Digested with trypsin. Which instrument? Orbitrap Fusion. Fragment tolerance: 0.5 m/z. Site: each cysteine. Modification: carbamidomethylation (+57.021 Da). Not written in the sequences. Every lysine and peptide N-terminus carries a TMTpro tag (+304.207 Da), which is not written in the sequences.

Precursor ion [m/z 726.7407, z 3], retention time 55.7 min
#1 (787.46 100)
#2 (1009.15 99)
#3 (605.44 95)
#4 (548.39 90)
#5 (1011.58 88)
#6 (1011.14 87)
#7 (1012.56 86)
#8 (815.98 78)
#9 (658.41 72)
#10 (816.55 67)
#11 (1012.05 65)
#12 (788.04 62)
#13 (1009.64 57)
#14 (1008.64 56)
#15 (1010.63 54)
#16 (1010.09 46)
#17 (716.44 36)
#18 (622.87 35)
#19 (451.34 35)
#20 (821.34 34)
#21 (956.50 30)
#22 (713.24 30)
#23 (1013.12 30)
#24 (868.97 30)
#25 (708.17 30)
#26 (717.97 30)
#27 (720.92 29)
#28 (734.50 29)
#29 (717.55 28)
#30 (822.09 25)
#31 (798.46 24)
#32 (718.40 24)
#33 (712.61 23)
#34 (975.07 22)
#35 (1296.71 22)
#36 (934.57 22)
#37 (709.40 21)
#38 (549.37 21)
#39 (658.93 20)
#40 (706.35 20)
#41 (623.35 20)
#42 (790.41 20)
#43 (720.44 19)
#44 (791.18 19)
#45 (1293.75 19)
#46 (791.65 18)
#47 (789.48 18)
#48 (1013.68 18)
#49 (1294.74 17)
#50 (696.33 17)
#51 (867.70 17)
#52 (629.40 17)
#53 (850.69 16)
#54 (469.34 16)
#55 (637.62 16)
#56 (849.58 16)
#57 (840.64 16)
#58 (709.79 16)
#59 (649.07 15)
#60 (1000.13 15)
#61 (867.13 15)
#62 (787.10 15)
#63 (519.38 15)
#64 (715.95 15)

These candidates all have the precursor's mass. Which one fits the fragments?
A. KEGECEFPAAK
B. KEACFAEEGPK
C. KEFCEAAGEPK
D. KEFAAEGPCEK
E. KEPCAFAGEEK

KEACFAEEGPK, choice B. For the b and y ions, the match counts are 2 for A, 11 for B, 6 for C, 3 for D and 3 for E.

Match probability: 99%
Interpreted peaks:
  787.46 b8++
  605.44 y3
  548.39 y2
  815.98 b9++
  658.41 b6++
  622.87 b5++
  451.34 y1
  720.92 parent-H2O+++
  734.50 y4
  934.57 y6
  549.37 y2 iso1
  469.34 b3++
  849.58 b2-NH3